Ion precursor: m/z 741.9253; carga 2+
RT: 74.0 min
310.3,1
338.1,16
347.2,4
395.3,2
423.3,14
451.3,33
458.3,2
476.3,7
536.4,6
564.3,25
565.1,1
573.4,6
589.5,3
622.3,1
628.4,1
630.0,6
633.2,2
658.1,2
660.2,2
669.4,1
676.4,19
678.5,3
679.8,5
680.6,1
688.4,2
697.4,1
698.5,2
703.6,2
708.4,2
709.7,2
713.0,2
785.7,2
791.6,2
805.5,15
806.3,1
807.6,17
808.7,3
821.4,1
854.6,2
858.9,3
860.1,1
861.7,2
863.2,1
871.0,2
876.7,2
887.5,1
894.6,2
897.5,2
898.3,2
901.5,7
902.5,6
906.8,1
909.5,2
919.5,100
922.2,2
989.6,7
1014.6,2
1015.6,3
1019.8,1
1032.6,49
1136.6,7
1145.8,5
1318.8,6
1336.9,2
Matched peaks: 347.2 y3 +SIK | 476.3 y4 +E | 589.5 y5 +I | 676.4 y6 +S | 805.5 y7 +E | 919.5 y8 +N | 1032.6 y9 +I | 1145.8 y10 +L | 573.4 y10++ | 630.0 y11++ +L | 338.1 b3 +[Gln->pyro-Glu]-QLL | 451.3 b4 +L | 564.3 b5 +I | 678.5 b6 +N | 807.6 b7 +E | 894.6 b8 +S | 1136.6 b10 +IE | 901.5 y8-H2O | 1015.6 y9-NH3 | 989.6 b9-H2O | 1318.8 b12-H2O | 423.3 a4 | 536.4 a5 | 806.3 y7 iso1 | 808.7 b7 iso1
Candidate sequences:
1. [Gln->pyro-Glu]-QLLLINESIESIK 99%
Mods: cyclisation to pyroglutamate on the N-terminus
Chemical formula: C67H115N15O22
Calculated mass: 1481.8341 Da
Explained intensity: 84%
Order not fixed by the main ion series: Q1-L2, S11-K13

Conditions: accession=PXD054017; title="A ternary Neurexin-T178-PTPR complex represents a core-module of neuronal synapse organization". Species in the dataset: Mus musculus and Rattus norvegicus. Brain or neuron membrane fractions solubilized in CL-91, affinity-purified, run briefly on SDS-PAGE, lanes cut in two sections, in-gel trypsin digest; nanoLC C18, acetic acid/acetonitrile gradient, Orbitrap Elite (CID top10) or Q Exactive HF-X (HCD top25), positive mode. The digesting enzyme was trypsin. Fragment tolerance: 0.5 m/z.